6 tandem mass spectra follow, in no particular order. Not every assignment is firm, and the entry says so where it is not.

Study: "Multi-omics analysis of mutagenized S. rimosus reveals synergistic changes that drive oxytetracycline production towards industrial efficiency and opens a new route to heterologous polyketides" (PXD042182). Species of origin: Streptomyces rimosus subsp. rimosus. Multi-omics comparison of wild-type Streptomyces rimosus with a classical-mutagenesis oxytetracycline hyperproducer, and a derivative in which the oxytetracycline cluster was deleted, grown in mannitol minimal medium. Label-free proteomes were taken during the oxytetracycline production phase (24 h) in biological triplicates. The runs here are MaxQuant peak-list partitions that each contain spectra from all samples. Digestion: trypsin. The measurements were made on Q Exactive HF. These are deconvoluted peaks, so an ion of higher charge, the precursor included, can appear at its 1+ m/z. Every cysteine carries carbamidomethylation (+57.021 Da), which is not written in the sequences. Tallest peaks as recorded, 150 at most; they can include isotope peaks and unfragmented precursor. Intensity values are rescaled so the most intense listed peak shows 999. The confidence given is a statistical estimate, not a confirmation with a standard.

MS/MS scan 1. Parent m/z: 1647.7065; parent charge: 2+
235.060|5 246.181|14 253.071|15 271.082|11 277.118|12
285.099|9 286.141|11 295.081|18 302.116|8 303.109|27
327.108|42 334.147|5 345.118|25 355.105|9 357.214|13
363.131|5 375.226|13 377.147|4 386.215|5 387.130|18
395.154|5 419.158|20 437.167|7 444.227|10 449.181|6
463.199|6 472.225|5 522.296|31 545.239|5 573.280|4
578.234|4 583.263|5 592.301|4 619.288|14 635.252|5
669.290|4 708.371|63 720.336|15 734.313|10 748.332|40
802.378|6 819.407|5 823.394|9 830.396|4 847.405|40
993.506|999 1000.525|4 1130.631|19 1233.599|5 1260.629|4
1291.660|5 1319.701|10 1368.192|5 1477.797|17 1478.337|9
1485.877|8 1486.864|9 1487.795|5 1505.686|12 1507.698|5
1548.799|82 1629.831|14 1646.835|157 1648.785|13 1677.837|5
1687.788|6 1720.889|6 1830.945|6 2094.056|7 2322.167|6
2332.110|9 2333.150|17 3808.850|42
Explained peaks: no assignments
Best hit: no peptide assigned

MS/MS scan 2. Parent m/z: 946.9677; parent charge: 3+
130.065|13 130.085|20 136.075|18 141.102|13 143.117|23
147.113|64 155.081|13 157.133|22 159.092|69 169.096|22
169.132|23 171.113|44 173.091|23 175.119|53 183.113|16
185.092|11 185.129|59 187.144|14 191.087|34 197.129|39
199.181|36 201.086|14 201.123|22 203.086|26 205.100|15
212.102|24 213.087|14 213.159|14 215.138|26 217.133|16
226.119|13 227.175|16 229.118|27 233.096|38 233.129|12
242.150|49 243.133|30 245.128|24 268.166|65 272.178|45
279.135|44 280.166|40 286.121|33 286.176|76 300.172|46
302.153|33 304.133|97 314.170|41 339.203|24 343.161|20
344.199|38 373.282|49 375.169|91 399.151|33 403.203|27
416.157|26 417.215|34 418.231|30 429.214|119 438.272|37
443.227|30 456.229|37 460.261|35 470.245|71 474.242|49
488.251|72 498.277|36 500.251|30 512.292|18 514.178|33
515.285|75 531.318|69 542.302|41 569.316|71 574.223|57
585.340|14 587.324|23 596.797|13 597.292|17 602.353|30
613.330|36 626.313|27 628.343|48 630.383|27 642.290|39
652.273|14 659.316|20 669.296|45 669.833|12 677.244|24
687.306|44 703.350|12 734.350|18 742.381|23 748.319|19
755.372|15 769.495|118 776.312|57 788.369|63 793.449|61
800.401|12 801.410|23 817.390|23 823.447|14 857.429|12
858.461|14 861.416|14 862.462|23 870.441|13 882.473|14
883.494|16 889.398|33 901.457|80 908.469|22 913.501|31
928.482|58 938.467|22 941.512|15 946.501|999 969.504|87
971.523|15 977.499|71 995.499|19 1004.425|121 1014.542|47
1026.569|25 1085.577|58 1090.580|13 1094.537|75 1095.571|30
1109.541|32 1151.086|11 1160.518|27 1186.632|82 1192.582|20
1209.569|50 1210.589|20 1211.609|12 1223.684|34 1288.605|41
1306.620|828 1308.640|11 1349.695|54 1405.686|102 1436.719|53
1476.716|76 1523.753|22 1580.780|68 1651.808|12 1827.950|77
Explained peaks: no assignments
Best hit: no reliable match

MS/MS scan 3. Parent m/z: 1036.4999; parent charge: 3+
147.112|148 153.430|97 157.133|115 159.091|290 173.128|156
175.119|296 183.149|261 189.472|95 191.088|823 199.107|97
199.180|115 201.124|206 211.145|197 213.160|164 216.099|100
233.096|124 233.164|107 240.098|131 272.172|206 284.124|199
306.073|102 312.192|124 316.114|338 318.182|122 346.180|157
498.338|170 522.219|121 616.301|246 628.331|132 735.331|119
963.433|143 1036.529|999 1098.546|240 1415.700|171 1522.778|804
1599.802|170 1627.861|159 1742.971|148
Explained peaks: no assignments
Best hit: no peptide assigned

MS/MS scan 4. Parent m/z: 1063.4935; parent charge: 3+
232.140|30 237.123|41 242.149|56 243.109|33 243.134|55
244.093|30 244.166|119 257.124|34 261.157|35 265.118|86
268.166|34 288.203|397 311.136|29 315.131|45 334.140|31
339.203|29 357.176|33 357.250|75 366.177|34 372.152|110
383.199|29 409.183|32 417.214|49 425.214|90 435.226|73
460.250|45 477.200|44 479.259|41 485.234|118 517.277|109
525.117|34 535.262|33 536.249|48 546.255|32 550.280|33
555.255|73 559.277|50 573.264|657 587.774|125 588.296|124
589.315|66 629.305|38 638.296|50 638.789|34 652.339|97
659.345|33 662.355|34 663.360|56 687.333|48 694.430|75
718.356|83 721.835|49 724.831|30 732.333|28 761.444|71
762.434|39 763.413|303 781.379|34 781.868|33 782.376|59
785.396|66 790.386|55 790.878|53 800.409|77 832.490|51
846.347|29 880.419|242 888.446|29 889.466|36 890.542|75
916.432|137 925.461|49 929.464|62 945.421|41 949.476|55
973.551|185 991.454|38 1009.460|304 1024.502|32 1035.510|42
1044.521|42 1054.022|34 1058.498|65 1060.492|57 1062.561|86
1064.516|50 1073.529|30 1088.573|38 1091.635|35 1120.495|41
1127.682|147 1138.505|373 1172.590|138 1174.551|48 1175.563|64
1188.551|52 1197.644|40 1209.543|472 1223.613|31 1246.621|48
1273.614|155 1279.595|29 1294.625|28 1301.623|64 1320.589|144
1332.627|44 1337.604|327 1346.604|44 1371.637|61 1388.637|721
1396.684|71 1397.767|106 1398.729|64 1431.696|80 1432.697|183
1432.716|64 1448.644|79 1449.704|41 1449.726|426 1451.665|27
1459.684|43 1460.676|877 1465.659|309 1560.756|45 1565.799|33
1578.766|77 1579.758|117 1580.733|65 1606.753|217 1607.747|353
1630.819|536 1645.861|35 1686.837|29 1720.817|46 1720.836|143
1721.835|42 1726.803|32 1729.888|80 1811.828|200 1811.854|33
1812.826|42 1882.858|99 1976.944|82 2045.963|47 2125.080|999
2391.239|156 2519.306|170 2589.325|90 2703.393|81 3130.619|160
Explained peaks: no assignments
Best hit: no peptide assigned

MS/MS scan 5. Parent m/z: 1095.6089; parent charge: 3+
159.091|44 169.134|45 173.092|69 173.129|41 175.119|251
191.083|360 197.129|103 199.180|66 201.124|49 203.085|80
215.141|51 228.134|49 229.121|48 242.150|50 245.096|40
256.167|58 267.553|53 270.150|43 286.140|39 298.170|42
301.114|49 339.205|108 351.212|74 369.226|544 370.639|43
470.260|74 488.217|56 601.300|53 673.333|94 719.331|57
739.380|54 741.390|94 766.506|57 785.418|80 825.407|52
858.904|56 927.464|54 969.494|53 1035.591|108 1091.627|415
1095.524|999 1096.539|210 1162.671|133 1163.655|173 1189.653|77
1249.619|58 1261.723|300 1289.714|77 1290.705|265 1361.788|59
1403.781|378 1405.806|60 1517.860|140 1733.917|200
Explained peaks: no assignments
Best hit: none found

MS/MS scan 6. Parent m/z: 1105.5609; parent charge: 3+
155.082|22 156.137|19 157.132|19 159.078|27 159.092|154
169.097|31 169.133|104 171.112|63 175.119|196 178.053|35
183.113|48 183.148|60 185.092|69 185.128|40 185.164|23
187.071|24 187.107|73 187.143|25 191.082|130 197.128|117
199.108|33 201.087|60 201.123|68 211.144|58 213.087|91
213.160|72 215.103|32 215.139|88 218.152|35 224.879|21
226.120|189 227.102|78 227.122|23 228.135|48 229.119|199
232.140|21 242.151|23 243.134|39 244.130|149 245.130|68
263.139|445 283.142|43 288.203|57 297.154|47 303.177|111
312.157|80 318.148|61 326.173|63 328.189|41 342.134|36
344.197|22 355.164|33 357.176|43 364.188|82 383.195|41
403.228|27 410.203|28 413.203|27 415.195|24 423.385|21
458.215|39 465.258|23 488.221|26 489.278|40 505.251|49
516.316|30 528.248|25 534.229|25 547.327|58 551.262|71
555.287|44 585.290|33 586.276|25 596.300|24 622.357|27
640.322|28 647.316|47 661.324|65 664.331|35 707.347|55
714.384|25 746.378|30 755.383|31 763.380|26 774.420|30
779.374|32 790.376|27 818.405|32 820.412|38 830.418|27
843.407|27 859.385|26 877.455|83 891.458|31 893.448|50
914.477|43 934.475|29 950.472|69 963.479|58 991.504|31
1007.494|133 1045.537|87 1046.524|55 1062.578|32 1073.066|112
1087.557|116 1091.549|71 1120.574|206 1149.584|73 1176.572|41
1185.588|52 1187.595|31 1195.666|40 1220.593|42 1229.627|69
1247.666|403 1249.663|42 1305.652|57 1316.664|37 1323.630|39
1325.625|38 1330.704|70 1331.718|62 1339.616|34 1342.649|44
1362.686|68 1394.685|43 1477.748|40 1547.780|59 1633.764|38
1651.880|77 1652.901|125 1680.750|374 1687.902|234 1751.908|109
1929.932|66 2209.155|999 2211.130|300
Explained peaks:
mz,ion
175.12,y(1)
303.18,y(2)
647.32,y(5)
746.38,y(6)
893.45,y(7)
950.47,y(8)
1007.49,y(9)
1120.57,y(10)
1547.78,y(14)
201.09,b(2)
244.13,a(3)
159.09,Imm-W
Best hit: AEAWASVVESDKLPNAVQEAVIGGFVQTDQR 0.70